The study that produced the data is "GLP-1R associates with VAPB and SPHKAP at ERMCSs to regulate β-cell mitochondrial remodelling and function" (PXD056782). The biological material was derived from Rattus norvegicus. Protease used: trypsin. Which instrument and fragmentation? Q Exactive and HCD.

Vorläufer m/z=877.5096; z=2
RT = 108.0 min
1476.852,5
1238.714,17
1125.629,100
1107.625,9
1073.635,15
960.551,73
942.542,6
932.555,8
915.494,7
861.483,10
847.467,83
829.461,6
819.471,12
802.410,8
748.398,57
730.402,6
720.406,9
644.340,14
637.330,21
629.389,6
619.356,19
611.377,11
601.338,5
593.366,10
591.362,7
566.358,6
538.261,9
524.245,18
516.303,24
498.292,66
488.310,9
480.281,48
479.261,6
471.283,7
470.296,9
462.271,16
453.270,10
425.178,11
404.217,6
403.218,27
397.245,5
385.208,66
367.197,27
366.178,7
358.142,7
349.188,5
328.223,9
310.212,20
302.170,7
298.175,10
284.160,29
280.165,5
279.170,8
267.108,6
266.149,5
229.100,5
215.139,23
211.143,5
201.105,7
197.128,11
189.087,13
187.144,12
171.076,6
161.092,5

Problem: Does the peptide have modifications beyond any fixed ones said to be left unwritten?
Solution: No.

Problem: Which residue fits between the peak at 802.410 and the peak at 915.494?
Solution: The peaks are 113.084 apart, matching leucine or isoleucine (L/I) with residue mass 113.084.

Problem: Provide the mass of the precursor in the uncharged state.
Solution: 1753.005 Da, the result of (m/z minus 1.00728) times 2.

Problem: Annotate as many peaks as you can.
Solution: 279.170 = y2, 644.340 = y5, 802.410 = y7, 915.494 = y8, 1125.629 = y10, 1238.714 = y11, 189.087 = b2, 302.170 = b3, 403.218 = b4, 516.303 = b5, 629.389 = b6, 1107.625 = y10-H2O, 171.076 = b2-H2O, 284.160 = b3-H2O, 385.208 = b4-H2O, 498.292 = b5-H2O, 611.377 = b6-H2O, 161.092 = a2, 488.310 = a5, 310.212 = int LTL-H2O, 328.223 = int LTL, 366.178 = int HEV, 425.178 = int GTHE, 479.261 = int HEVI, 619.356 = int PLLGTH

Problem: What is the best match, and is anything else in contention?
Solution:
* STLTLIPLLGTHEVIF (almost certain)

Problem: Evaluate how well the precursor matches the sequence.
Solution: Against the calculated m/z of 877.5086, the error is +1.2 ppm.

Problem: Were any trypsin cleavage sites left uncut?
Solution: The peptide contains none.